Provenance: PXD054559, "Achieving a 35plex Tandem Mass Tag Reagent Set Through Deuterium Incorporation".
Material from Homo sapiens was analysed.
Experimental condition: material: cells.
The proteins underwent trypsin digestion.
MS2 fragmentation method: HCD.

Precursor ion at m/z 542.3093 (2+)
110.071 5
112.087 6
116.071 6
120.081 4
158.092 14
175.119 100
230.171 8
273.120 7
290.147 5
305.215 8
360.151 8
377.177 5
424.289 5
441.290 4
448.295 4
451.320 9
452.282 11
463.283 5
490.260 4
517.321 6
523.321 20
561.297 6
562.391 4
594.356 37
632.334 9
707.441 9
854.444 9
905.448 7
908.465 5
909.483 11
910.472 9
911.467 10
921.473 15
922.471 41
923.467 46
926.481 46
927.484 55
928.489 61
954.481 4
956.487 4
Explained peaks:
imm. R-NH3	112.087
imm. F	120.081
y1-NH3	158.092
y1	175.119
y2-NH3	273.120
y2	290.147
tag ion	305.215
y3-NH3	360.151
y3	377.177
a1	424.289
b1	452.282
y4	490.260
b2	523.321
y5	561.297
b3	594.356
y6	632.334
b4	707.441
Suggested sequence: [TMTpro]-FAALSDR [firm]
Formula: C42[13C]7H79N11[15N]2O14
Theoretical neutral mass: 1082.6045 Da
Share of listed intensity explained: 41%
Bond coverage: 6 of 6
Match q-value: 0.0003
Organism: Homo sapiens
Measured neutral mass: 1082.604 Da
Order not fixed by the main ion series: none